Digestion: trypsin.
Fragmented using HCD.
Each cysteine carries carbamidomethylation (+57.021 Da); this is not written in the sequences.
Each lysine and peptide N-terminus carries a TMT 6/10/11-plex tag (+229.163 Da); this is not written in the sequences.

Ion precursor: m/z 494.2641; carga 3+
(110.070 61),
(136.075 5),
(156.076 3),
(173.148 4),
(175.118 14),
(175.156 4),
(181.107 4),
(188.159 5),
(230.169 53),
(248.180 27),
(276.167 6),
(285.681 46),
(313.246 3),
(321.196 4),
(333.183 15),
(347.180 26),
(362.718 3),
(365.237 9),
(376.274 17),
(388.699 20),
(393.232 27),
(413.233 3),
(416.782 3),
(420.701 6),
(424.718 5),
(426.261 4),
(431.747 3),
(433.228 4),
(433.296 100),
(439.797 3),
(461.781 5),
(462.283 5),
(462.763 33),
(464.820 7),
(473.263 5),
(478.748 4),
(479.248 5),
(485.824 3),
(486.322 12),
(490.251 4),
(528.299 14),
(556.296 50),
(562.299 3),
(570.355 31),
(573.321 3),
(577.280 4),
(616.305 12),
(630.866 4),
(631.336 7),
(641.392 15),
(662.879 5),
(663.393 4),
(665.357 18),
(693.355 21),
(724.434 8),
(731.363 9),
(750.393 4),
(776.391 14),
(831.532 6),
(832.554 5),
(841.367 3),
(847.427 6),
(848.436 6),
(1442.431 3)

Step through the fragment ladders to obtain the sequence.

The 3+ precursor ion, m/z 494.2641, has neutral mass 1479.770 Da.

y series, reading in from the C-terminus, initial value water plus a proton (19.018):
y1 376.274: +357.256 = K(+229.16)
y2 433.296: +57.022 = G
y3 570.355: +137.059 = H
y4 641.392: +71.037 = A
Gap between the last y ion and the whole peptide (MH+): 839.39 = a gap, left open

b ions, from the N-terminus, starting at a proton (1.007):
b1 393.232: +392.225 = Y with the terminal +229.16
b2 556.296: +163.064 = Y
b3 693.355: +137.059 = H

The complement of y 641.392 lies 147.04 from b 693.355: M(+15.99)

The peptide that matches is YYHM[Oxidation]AHGK, with a calculated mass of 1479.770 Da.

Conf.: almost certain, 99%
Matched peaks: y2 at 433.296 | imm. H at 110.070 | intact tag at 230.169 | b2 at 556.296 | y3(2+) at 285.681 | y3 at 570.355 | b1 at 393.232 | b3(2+) at 347.180 | b3 at 693.355 | a3 at 665.357 | y1 at 376.274 | y4 at 641.392 | a2 at 528.299 | b4-CH4SO at 776.391 | a1 at 365.237 | b4(2+) at 420.701 | b5-CH4SO isotope at 848.436 | b5-CH4SO at 847.427 | imm. Y at 136.075 | y4(2+) at 321.196